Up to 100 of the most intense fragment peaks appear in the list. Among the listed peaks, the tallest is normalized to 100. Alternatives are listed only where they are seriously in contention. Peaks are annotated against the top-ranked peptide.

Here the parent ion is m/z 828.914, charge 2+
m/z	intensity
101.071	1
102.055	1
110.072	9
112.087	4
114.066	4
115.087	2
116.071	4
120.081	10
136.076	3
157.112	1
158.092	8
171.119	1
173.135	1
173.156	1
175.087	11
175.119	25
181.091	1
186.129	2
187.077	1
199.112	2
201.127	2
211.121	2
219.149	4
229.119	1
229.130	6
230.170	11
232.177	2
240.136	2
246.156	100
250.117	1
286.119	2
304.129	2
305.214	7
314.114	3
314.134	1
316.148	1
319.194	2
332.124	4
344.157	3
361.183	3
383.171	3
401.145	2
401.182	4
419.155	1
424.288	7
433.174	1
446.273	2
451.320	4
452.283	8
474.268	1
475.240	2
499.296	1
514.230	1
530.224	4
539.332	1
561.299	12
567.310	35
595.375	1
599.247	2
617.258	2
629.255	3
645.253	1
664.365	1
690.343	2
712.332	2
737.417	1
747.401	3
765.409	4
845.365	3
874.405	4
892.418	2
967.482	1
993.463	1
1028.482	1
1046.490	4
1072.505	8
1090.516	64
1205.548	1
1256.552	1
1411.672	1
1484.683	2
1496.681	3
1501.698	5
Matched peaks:
immonium E: 102.055
immonium R-NH3: 112.087
immonium F: 120.081
y1-NH3: 158.092
y1: 175.119
int(LD): 229.119
y2-NH3: 229.130
y2: 246.156
int(TW[Oxidation]-H2O): 286.119
int(TW[Oxidation]): 304.129
whole tag: 305.214
int(W[Oxidation]E-H2O): 314.114
int(DPT): 314.134
int(SLD): 316.148
int(W[Oxidation]E): 332.124
y3-NH3: 344.157
y3: 361.183
int(PTW[Oxidation]-H2O): 383.171
int(W[Oxidation]ES-H2O): 401.145
int(PTW[Oxidation]): 401.182
int(W[Oxidation]ES): 419.155
a1: 424.288
int(TW[Oxidation]E): 433.174
b1: 452.283
y4: 474.268
int(PTW[Oxidation]E): 530.224
y5: 561.299
b2: 567.310
int(PTW[Oxidation]ES): 617.258
b3: 664.365
y6: 690.343
a4: 737.417
b4-H2O: 747.401
b4: 765.409
y7-H2O: 874.405
y7: 892.418
b5: 967.482
y8: 993.463
y9-H2O: 1072.505
y9: 1090.516
y10: 1205.548
b9: 1411.672
Peptide call: [TMTpro]-FDPTW[Oxidation]ESLDAR - probable, 90%
PTMs: a TMTpro tag on the N-terminus and oxidation on W5
Formula: C68[13C]7H110N16[15N]2O24
Monoisotopic mass: 1655.8116 Da
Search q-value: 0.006
Source protein: Plasma alpha-L-fucosidase (FUCA2, Q9BTY2)
Taxon: Homo sapiens

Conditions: The sample was obtained from Homo sapiens. The sample: strain: HepaRG. Protein digestion was performed with trypsin.